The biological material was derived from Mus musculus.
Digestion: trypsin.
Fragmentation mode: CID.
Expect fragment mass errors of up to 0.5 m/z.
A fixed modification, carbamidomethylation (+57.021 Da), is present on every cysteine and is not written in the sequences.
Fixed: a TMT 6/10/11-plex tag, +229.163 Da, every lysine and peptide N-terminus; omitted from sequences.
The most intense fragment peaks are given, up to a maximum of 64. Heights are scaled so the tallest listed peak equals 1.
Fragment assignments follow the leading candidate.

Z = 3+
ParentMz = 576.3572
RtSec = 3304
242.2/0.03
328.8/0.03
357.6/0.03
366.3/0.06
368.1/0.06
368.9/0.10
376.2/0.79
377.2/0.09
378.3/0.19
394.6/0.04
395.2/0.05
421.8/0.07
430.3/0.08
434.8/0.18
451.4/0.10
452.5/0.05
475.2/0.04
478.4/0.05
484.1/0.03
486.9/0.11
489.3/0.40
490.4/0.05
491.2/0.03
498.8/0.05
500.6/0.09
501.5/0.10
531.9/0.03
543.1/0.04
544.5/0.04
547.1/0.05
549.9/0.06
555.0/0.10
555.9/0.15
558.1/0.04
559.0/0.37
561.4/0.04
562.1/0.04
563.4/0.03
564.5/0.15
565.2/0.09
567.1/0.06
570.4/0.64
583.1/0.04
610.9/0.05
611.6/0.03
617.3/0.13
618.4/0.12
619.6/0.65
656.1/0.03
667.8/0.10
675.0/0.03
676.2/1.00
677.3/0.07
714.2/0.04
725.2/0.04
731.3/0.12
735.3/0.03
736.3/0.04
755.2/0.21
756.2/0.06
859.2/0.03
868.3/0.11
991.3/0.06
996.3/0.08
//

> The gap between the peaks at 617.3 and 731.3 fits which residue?
Gap of 114.0 observed, consistent with residue mass 114.0 for asparagine (N).

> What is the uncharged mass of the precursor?
1726.050 Da, obtained as 3 × (m/z − 1.00728).

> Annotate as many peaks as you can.
376.2  y1 +K
489.3  y2 +L
617.3  y3 +Q
731.3  y4 +N
430.3  y5++ +Q
486.9  y6++ +L
543.1  b3 +ANQ
755.2  b5 +LV
378.3  b5++
868.3  b6 +L
434.8  b6++
498.8  b7++ +Q
555.9  b8++ +N
619.6  b9++ +Q
676.2  b10++ +L
570.4  precursor-H2O+++
377.2  y1 isotope
490.4  y2 isotope
756.2  b5 isotope

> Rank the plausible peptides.
ANQLVLQNQLK - 0.99

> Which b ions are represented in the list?
b3, b5, b6, b7, b8, b9 and b10.

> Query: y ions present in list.
y1, y2, y3, y4, y5 and y6.